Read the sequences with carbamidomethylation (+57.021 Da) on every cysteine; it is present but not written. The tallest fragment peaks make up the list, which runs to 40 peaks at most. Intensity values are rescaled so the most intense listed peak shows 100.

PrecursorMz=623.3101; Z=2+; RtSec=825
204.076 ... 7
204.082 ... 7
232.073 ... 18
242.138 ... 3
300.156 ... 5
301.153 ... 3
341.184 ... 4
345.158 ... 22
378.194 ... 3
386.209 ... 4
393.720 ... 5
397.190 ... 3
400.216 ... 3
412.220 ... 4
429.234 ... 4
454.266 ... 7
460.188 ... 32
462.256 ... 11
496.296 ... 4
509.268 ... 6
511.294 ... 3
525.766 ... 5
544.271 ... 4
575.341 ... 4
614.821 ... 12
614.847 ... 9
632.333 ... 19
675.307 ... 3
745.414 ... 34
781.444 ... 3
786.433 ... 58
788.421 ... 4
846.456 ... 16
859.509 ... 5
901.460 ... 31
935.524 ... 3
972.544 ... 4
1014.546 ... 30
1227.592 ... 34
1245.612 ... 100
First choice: CALDPNLSVEK
Estimated confidence: secure, 99%
Other candidates: none close
Modifications: only the fixed ones | Formula: C52H88N14O19S | Precursor mass error: -1.2 ppm | Bond coverage: 5 of 10 | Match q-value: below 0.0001
Peak identities: 462.256 y4+ | 575.341 y5+ | 786.433 y7+ | 393.720 y7++ | 901.460 y8+ | 1014.546 y9+ | 232.073 b2+ | 345.158 b3+ | 460.188 b4+ | 204.082 a2+ | 1245.612 parent+ | 300.156 internal ALD | 412.220 internal PNLS | 429.234 internal LSVE

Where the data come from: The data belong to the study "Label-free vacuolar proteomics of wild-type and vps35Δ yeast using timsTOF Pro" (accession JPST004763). In terms of species, the sample is from Saccharomyces cerevisiae. Vacuoles were isolated from wild-type and vps35 deletion Saccharomyces cerevisiae grown to stationary phase and analysed by label-free proteomics. The aim was to identify retromer cargoes that accumulate in vacuoles when the retromer subunit Vps35 is missing. Protease for the digest: trypsin. These spectra were measured on timsTOF Pro.